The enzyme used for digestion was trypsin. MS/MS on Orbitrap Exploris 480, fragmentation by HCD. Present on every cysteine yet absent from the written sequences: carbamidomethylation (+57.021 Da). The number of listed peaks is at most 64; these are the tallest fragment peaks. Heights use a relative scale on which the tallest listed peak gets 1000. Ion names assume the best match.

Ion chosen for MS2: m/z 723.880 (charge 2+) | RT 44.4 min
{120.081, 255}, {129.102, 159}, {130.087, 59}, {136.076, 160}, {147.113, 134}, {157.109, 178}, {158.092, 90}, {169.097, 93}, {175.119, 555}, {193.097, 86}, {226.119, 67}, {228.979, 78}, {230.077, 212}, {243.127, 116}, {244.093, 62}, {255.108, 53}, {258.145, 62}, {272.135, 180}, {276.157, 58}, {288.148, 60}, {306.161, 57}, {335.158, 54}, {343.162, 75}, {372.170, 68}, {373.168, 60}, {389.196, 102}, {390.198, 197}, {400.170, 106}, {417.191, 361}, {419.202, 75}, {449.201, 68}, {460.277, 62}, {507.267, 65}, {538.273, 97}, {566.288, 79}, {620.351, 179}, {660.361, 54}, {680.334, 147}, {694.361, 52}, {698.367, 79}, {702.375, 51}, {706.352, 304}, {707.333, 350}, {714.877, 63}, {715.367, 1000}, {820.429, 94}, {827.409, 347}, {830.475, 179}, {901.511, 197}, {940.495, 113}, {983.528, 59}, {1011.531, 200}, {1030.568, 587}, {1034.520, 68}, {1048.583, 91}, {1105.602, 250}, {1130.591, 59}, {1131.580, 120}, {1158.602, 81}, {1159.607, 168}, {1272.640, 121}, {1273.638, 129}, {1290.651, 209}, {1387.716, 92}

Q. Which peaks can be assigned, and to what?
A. {"715.367": "p-NH3++", "1030.568": "y9+", "175.119": "y1+", "417.191": "b3+", "827.409": "b7+", "120.081": "immonium F", "1290.651": "y11+", "1011.531": "b9+", "272.135": "y2-NH3+", "620.351": "y5+", "157.109": "y1-H2O+", "1159.607": "y10+", "1273.638": "b11+ iso1", "1272.640": "b11+", "940.495": "b8+", "389.196": "a3+", "820.429": "y7+", "158.092": "y1-NH3+", "1158.602": "b10+", "698.367": "b6+", "419.202": "y3-NH3+", "507.267": "y4+", "714.877": "p-H2O++", "288.148": "b2+", "983.528": "a9+"}

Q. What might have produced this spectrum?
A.
1. RMEPIAEIAFNR	0.99

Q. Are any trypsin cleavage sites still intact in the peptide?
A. The enzyme failed to cut after R1, giving a count of 1.

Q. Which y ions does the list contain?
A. y1, y4, y5, y7, y9, y10 and y11.